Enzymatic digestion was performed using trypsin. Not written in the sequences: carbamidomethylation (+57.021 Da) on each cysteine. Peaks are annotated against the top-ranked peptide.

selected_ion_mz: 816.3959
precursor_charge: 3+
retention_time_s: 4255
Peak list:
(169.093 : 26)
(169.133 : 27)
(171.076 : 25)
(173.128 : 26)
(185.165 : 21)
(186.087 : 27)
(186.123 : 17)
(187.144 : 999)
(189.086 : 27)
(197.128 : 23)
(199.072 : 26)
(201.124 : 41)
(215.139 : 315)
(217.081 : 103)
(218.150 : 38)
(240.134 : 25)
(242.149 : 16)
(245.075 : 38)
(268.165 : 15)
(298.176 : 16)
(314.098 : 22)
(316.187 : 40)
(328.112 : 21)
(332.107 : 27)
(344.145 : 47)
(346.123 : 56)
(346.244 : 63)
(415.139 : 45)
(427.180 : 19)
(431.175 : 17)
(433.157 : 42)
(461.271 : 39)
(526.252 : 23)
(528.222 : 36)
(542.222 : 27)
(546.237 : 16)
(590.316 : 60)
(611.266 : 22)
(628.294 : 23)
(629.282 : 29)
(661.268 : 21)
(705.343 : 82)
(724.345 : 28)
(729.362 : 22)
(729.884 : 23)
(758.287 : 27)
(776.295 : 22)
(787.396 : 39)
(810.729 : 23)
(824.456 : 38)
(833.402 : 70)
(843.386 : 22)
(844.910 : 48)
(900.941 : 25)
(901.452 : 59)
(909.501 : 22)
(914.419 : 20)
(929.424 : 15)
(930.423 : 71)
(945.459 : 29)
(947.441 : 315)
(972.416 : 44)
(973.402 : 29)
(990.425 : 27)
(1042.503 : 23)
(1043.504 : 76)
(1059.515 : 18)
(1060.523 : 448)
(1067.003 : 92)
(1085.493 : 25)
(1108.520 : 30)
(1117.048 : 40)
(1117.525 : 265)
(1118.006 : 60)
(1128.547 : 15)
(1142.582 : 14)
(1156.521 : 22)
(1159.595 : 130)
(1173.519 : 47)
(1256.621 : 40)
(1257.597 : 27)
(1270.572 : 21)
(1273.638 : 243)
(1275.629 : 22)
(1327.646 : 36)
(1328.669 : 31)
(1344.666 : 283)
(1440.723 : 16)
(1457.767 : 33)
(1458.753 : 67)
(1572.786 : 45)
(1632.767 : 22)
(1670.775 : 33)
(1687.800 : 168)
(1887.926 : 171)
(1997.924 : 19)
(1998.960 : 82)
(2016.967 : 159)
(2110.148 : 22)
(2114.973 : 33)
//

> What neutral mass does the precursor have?
A neutral mass of 2446.166 Da follows from (m/z − 1.00728) × 3.

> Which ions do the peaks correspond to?
mz,ion
218.150,y2 +AK
346.244,y3 +K
461.271,y4 +D
590.316,y5 +E
705.343,y6 +D
833.402,y7 +Q
947.441,y8 +N
1060.523,y9 +L
1159.595,y10 +V
1273.638,y11 +N
1344.666,y12 +A
1457.767,y13 +L
1572.786,y14 +D
1687.800,y15 +D
900.941,y16²⁺ +I
1887.926,y17 +S
2016.967,y18 +E
215.139,b2 +TL
316.187,b3 +T
990.425,b9
201.124,y2-NH3
929.424,y8-H2O
930.423,y8-NH3
1042.503,y9-H2O
1043.504,y9-NH3
1142.582,y10-NH3
1256.621,y11-NH3
1327.646,y12-NH3
1440.723,y13-NH3
1670.775,y15-NH3
1998.960,y18-H2O
2114.973,y19-NH3
1108.520,y20-NH3²⁺
197.128,b2-H2O
298.176,b3-H2O
629.282,b6-H2O
972.416,b9-H2O
1085.493,b10-H2O
1156.521,b11-H2O
1270.572,b12-H2O
187.144,a2
810.729,prec-NH3³⁺
186.087,AN internal
189.086,TD-CO internal
199.072,TD-H2O internal
217.081,TD internal
245.075,DE internal
314.098,DES-H2O internal
328.112,TDE-H2O internal
332.107,DES internal
344.145,IDD internal
346.123,TDE internal
431.175,SIDD internal
433.157,TDES internal

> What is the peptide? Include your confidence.
TLTDESIDDLANVLNQDEDKAK (99%)

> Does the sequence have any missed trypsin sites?
1; cleavage was missed after K20.

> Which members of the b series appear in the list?
b2, b3 and b9.

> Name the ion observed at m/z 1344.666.
At m/z 1344.666 the ion is y12, which denotes the last 12 residues (ANVLNQDEDKAK), charge 1+.